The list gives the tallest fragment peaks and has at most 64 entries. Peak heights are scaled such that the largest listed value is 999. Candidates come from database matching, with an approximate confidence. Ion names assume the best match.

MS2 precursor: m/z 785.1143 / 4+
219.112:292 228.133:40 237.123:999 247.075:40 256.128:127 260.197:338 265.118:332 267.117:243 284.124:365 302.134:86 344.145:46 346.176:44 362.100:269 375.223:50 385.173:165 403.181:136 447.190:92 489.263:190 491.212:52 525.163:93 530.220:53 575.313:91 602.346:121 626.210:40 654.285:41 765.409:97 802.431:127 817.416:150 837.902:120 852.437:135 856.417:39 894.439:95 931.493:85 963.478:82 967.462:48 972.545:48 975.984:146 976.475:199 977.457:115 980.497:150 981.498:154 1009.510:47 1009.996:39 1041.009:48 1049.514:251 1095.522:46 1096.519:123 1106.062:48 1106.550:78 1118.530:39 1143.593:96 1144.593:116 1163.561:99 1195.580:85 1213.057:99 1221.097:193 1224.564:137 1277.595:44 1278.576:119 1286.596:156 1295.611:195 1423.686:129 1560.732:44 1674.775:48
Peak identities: 228.133 (int LN) | 237.123 (int TY-28) | 247.075 (int MD) | 260.197 (y2) | 265.118 (int TY) | 284.124 (b3-18) | 302.134 (b3) | 344.145 (int DDI) | 362.100 (int MDD) | 375.223 (y3) | 385.173 (b4-18) | 403.181 (b4) | 489.263 (y4) | 491.212 (int DDIF) | 525.163 (int YMDD) | 602.346 (y5) | 765.409 (y6) | 837.902 (y14^2+) | 852.437 (y7) | 894.439 (y15^2+) | 963.478 (y8-17) | 967.462 (y16-17^2+) | 975.984 (y16^2+) | 980.497 (y8) | 981.498 (y8 isotope) | 1041.009 (y17-17^2+) | 1049.514 (y17^2+) | 1095.522 (y9) | 1106.062 (y18^2+) | 1163.561 (y19^2+) | 1221.097 (y20^2+) | 1224.564 (y10) | 1277.595 (y11-18) | 1278.576 (y11-17) | 1286.596 (y21^2+) | 1295.611 (y11) | 1423.686 (y12) | 1560.732 (y13) | 1674.775 (y14)
ID: DSVTYMDDIFYLNHKAEDQSYINDLK
Certainty: 99%
Lower-ranked matches: none close
Modifications: none; Monoisotopic mass: 3136.4335 Da; Explained intensity: 70%; Bonds covered: 22 of 25; Species: Streptococcus mutans; Observed mass: 3136.428 Da

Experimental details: Organism(s): Streptococcus mutans serotype C. Experimental condition: material: cytoplasmic membrane; medium: Terleckyj defined medium; genotype: srtA deletion. The protease here was trypsin. Instrument = Q Exactive HF.